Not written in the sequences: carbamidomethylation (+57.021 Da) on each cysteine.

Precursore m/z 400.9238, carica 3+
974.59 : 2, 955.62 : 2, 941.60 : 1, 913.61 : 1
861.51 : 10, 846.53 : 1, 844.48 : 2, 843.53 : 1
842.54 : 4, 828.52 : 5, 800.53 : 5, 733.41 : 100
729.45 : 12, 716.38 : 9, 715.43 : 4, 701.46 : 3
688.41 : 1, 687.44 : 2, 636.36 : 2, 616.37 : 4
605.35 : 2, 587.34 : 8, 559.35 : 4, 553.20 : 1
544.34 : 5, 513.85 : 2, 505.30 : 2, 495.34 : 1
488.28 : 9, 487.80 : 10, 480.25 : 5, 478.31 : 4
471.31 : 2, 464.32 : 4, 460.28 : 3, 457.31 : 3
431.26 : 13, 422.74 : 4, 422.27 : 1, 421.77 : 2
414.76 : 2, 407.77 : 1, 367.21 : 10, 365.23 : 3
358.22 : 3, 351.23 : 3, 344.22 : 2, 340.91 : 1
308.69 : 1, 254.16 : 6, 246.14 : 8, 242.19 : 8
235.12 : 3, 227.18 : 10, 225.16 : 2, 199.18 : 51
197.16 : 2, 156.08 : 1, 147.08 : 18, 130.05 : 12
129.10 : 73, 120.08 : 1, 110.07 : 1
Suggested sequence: LILKPRPHVQ
Probability: 99%
Other candidates: none in contention
Modifications: none | Formula: C56H97N17O12 | Theoretical neutral mass: 1199.7503 Da | Backbone bonds with an ion: 8 of 9 | Measured neutral mass: 1199.750 Da
Peaks accounted for: y1 147.08 | y2 246.14 | y4 480.25 | y5 636.36 | y6 733.41 | y6^2+ 367.21 | y7 861.51 | y7^2+ 431.26 | y8 974.59 | y8^2+ 487.80 | y9^2+ 544.34 | b2 227.18 | b8 955.62 | b8^2+ 478.31 | y1-17 130.05 | y6-17 716.38 | y7-17 844.48 | y7-17^2+ 422.74 | a2 199.18 | int PH 235.12 | int LK 242.19 | int PR 254.16 | int PRPH 488.28 | int LKPR 495.34 | int PRPHV 587.34 | H immonium 110.07

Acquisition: Sample conditions: run type: standard. Precursors were fragmented using HCD. Sample: chemically synthesised peptides.